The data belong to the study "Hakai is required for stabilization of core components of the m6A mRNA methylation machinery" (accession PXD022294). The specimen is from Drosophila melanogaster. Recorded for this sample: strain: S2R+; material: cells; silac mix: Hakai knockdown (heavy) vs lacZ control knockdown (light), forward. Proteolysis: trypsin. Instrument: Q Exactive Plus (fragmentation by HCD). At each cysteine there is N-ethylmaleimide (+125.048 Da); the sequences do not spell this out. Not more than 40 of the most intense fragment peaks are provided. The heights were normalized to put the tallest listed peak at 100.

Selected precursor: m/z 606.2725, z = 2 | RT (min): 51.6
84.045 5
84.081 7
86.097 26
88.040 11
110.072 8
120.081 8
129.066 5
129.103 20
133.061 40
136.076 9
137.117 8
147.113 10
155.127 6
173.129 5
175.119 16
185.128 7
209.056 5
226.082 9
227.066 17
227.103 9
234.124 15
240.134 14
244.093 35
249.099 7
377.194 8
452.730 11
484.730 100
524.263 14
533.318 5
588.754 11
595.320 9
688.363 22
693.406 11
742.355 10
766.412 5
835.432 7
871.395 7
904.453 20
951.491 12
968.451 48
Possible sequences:
- DQPEM(ox)SFSVR (99%)
Error: +1.3 ppm
Intensity explained: 52%
Cleavages seen: 5 of 9
From protein: RE07815p (Ugt317A1, Q9W228)
Fragment ions: 84.045: Imm-E-18; 88.040: a1; 120.081: Imm-F; 175.119: y1; 226.082: b2-18; 227.066: b2-17; 227.103: internal PE; 244.093: b2; 452.730: y8-64(2+); 484.730: y8(2+); 595.320: y5; 742.355: y6; 871.395: y7; 904.453: y8-64; 968.451: y8